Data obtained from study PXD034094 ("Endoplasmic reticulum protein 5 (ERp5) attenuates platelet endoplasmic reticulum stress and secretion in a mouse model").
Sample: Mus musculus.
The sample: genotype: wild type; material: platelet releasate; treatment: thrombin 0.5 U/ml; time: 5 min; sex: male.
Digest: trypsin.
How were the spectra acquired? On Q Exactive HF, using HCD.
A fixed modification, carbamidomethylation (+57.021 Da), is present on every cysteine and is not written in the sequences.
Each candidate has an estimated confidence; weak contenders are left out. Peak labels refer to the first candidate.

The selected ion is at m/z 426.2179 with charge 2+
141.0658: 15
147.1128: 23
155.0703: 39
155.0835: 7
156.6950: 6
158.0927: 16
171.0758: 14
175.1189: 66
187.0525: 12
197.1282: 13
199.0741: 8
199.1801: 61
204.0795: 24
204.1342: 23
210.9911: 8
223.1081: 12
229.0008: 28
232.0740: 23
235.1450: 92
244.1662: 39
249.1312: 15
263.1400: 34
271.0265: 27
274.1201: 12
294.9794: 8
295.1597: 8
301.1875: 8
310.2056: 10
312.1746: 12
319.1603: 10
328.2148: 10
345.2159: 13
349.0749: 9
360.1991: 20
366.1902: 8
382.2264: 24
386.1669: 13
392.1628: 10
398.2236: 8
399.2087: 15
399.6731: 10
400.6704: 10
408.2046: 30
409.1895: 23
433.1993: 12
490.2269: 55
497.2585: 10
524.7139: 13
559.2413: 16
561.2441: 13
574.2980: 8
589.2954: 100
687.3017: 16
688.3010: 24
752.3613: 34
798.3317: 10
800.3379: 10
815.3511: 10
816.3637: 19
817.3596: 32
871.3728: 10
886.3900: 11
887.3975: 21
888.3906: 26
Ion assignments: 147.1128 [y1 +K], 204.1342 [y2 +G], 319.1603 [y3 +D], 433.1993 [y4 +N], 490.2269 [y5 +G], 589.2954 [y6 +V], 752.3613 [y7 +Y], 263.1400 [b2 +VY], 687.3017 [b7-H2O], 688.3010 [b7-NH3], 235.1450 [a2], 386.1669 [internal VGND]
First choice: VYVGNDGK
Conf.: near certain
Could also be: none in contention
Modified residues: none; Monoisotopic mass: 850.4185 Da; Share of listed intensity explained: 33%; Cleavages seen: 7 of 7; Protein: Alpha-amylase 1 (Amy1, P00687); Taxon: Mus musculus; Neutral mass: 850.421 Da; Order not fixed by the main ion series: none